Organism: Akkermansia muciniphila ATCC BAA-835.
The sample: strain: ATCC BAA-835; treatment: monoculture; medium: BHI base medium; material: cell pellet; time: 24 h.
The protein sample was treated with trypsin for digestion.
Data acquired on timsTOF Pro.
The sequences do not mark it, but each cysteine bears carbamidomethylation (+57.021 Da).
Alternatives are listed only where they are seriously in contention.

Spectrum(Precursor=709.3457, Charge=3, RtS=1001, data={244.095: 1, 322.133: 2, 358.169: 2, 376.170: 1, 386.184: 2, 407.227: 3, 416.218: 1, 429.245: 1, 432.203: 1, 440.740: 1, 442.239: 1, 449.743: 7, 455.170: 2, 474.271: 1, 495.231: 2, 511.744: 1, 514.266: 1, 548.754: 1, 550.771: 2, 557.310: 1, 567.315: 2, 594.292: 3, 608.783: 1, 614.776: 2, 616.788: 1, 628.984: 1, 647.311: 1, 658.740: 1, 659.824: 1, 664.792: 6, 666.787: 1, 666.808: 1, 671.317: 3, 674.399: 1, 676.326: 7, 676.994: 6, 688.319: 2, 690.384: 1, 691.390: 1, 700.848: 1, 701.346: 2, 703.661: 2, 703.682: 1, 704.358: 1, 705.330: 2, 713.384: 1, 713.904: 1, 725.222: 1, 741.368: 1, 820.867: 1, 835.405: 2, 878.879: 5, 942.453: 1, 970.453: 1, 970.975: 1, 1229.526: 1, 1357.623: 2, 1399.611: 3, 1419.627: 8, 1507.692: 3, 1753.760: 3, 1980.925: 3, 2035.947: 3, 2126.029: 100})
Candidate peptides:
#1 VSGNVHFVADSDAHAMDILK: 99%
Modifications: none
Monoisotopic mass: 2125.0262 Da
Mass error: -5.2 ppm
Intensity explained: 63%
Bond coverage: 11 of 19
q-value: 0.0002
Species: Akkermansia muciniphila
Measured neutral mass: 2125.015 Da
Termini: one end was not made by the enzyme
Peak assignments: 2126.029: p, 1419.627: b14-17, 676.326: y19^3+, 449.743: y8^2+, 1507.692: b15, 594.292: b6, 1753.760: b17, 614.776: b12^2+, 550.771: y10^2+, 358.169: b4, 835.405: y15^2+, 703.682: p-17^3+, 647.311: y18^3+, 548.754: b11-17^2+, 970.453: y18^2+, 440.740: y8-18^2+, 741.368: b7, 690.384: y6